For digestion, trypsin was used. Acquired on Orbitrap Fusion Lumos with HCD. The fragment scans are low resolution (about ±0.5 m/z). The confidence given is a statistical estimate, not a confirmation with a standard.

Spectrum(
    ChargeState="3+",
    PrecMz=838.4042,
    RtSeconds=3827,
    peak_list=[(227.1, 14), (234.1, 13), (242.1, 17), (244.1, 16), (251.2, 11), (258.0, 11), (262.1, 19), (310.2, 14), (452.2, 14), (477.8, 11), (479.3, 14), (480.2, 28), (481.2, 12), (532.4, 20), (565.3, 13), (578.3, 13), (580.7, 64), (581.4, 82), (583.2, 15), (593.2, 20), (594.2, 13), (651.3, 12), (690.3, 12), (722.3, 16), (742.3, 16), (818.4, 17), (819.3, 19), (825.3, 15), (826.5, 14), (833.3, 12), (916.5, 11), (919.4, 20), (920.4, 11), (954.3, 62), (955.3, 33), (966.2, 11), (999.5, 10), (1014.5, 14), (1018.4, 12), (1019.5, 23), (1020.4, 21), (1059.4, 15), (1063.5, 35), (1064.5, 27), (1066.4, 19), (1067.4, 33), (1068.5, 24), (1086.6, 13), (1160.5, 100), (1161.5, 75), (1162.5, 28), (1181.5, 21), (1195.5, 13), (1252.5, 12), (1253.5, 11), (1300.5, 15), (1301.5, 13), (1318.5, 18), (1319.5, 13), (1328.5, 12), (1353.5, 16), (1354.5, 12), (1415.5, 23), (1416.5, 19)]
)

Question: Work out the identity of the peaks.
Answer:
244.1,b3
310.2,y2
477.8,b9++
480.2,b5
481.2,b5 isotope
532.4,y8++
565.3,y4-H2O or a6
580.7,y9++
583.2,y4
593.2,b6
722.3,b7
819.3,y6
825.3,b8
916.5,b17++
954.3,b9
955.3,b9 isotope
966.2,b18++
1063.5,y8
1064.5,y8 isotope
1067.4,b10
1068.5,b10 isotope
1160.5,y9
1161.5,y9 isotope
1195.5,b11
1252.5,b12
1253.5,b12 isotope
1318.5,y11
1319.5,y11 isotope
1353.5,b13
1354.5,b13 isotope

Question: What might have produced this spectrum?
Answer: {"GADVHLECELQGTPPFHVSWYK": "very high"}

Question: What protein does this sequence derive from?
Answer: Titin (TTN, Q8WZ42), residues 8340 to 8361.

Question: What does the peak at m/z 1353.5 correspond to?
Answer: The signal at m/z 1353.5 is annotated b13: the first 13 residues (GADVHLECELQGT), charge 1+.